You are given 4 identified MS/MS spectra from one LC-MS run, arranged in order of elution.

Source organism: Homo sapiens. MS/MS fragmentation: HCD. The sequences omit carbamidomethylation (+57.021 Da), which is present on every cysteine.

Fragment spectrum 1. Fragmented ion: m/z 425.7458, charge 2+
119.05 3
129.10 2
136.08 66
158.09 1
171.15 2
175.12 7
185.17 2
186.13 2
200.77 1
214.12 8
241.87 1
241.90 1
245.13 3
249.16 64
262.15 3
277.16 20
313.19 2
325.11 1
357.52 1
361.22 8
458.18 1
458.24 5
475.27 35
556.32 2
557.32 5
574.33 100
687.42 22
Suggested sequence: YLVNVSR [99%]
Monoisotopic mass: 849.4709 Da; Protein match: Alpha-2,8-sialyltransferase 8E (ST8SIA5, O15466); Protein positions: 281-287; Protein's organism: Homo sapiens; Precursor neutral mass: 849.477 Da
Ions assigned: Imm-Y (136.08), y1-NH3 (158.09), y1 (175.12), int VN-CO (186.13), int VN (214.12), y2-NH3 (245.13), a2 (249.16), y2 (262.15), b2 (277.16), int VNV (313.19), y3 (361.22), y4-NH3 (458.24), y4 (475.27), y5-H2O (556.32), y5 (574.33), y6 (687.42)

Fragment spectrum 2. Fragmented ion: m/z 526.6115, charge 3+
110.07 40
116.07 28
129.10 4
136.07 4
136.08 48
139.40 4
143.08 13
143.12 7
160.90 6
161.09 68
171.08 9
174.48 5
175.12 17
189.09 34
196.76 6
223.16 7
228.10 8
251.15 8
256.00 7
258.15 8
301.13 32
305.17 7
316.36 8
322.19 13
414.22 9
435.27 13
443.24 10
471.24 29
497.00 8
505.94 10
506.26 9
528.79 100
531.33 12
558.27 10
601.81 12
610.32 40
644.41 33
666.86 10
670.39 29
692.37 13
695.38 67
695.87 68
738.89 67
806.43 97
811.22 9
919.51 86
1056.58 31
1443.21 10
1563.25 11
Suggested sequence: TSGIYHINQEIFR [99%]
Monoisotopic mass: 1576.7998 Da; Protein match: Alpha-2,8-sialyltransferase 8E (ST8SIA5, O15466); Protein positions: 136-148; Protein's organism: Homo sapiens; Precursor neutral mass: 1576.813 Da
Ions assigned: Imm-H (110.07), Imm-Y (136.08), a2 (161.09), b2-H2O (171.08), y1 (175.12), b2 (189.09), int HI-CO (223.16), b3-H2O (228.10), int HI (251.15), int SGI (258.15), int YH (301.13), y2-NH3 (305.17), y2 (322.19), int IYH (414.22), y3 (435.27), int GIYH (471.24), y8++ (528.79), y9-NH3++ (601.81), y9++ (610.32), y10++ (666.86), y5 (692.37), y11++ (695.38), y11++ isotope (695.87), y12++ (738.89), y6 (806.43), y7 (919.51), y8 (1056.58)

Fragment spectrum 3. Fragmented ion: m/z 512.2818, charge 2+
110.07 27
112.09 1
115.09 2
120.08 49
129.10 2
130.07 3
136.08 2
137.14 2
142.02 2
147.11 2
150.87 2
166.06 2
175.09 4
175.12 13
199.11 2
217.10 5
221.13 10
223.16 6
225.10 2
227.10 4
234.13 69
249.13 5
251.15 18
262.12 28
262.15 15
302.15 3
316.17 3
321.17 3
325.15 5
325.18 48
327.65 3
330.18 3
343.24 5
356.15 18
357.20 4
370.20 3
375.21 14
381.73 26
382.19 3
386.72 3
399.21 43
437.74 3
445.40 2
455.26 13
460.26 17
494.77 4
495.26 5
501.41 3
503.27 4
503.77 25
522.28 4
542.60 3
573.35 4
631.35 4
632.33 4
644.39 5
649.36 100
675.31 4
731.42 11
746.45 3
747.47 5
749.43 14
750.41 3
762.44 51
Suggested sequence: NFLHLHSR [99%]
Monoisotopic mass: 1022.5410 Da; Protein match: Alpha-2,8-sialyltransferase 8E (ST8SIA5, O15466); Protein positions: 356-363; Protein's organism: Homo sapiens; Precursor neutral mass: 1022.549 Da
Ions assigned: Imm-H (110.07), Imm-R-NH3 (112.09), Imm-F (120.08), y1 (175.12), int LH-CO (223.16), int HS (225.10), a2 (234.13), int LH (251.15), b2 (262.12), y2 (262.15), y5-H2O++ (316.17), y5++ (325.18), b3-H2O (357.20), b3 (375.21), y6++ (381.73), y3-NH3 (382.19), y3 (399.21), y7++ (455.26), precursor-H2O++ (503.27), precursor-NH3++ (503.77), y5-H2O (631.35), y5-NH3 (632.33), y5 (649.36), y6 (762.44)

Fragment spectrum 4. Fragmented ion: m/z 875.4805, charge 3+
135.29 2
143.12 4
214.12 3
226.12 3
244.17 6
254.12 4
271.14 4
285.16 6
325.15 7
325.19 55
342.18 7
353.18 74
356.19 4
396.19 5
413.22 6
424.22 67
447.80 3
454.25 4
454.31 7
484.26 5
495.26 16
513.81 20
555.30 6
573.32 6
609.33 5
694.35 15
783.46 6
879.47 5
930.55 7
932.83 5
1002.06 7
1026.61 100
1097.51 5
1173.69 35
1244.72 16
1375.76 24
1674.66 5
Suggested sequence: (-17.03)-QAAVAAQAAAAAATVMAFPPGALHPLPK [90%]
Monoisotopic mass: 2623.3945 Da; Protein match: Muscleblind-like protein 2 (MBNL2, Q5VZF2); Protein positions: 253-280; Protein's organism: Homo sapiens; Precursor neutral mass: 2623.420 Da
Ions assigned: int AAA (214.12), a3 (226.12), y2 (244.17), b3 (254.12), int AAQ (271.14), int AAAA (285.16), a4 (325.19), int FPP (342.18), b4 (353.18), int AFPP (413.22), b5 (424.22), y4 (454.31), b6 (495.26), y10++ (513.81), int PPGALH (573.32), b8 (694.35), y10 (1026.61), y11 (1173.69), y12 (1244.72), y13 (1375.76)